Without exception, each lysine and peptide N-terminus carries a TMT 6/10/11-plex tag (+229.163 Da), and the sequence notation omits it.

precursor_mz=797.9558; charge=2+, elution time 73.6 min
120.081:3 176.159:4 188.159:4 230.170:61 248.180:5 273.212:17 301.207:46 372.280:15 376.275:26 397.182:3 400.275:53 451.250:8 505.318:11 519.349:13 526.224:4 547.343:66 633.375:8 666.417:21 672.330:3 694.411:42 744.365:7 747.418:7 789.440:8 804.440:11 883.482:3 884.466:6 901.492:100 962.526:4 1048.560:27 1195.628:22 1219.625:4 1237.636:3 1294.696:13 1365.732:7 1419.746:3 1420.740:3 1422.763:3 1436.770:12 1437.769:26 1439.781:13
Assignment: AVFFPGNQEK, very high
PTMs: only the fixed ones; Molecular formula: C69[13C]8H117N15[15N]2O19; Calculated monoisotopic mass: 1593.8921 Da; Precursor mass error: +3.1 ppm; Intensity explained: 87%; Cleavages seen: 9 of 9; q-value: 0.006; Protein: Transmembrane glycoprotein NMB (GPNMB, Q14956); Position in protein: 550-559; Measured neutral mass: 1593.897 Da; Residues whose order the peaks leave open: none
Explained peaks: 901.492 y(6), 547.343 b(3), 230.170 cleaved tag, 400.275 b(2), 301.207 b(1), 694.411 b(4), 1048.560 y(7), 376.275 y(1), 1195.628 y(8), 666.417 a(4), 273.212 a(1), 372.280 a(2), 519.349 a(3), 1294.696 y(9), 804.440 y(5), 505.318 y(2), 633.375 y(3), 451.250 y(6) 2+, 789.440 p-NH3 2+, 747.418 y(4), 884.466 y(6)-NH3, 1219.625 b(9), 526.224 int(PGNQE), 962.526 b(7), 120.081 imm F, 397.182 int(PGNQ), 883.482 y(6)-H2O

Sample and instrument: The sample was sourced from Homo sapiens. Sample details: strain: SK-MEL-28; material: melanoma cells. Digestion was done with trypsin. Acquired on Orbitrap Exploris 480 with HCD.